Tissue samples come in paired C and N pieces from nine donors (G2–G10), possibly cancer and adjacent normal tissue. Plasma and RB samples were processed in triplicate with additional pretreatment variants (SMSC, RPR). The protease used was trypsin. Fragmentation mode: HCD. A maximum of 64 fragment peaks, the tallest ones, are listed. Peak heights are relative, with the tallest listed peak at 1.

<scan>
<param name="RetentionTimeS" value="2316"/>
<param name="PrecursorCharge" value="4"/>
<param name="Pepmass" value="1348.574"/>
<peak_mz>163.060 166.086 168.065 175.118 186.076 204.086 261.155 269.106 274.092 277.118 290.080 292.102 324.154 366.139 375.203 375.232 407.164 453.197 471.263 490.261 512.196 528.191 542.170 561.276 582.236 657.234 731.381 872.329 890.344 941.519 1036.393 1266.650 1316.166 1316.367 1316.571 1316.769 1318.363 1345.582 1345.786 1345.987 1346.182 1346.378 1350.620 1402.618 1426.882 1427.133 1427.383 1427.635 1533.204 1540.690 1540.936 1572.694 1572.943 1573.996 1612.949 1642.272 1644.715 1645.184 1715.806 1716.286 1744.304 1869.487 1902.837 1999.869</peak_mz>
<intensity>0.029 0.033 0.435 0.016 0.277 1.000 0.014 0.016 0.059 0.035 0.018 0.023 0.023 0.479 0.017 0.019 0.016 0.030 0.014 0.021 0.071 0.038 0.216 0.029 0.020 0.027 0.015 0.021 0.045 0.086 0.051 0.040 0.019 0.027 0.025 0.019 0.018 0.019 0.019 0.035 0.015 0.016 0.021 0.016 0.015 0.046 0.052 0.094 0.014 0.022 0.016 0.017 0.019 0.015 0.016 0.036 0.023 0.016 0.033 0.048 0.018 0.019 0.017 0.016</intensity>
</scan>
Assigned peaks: no ion series assigned
Proposed peptide: no peptide assigned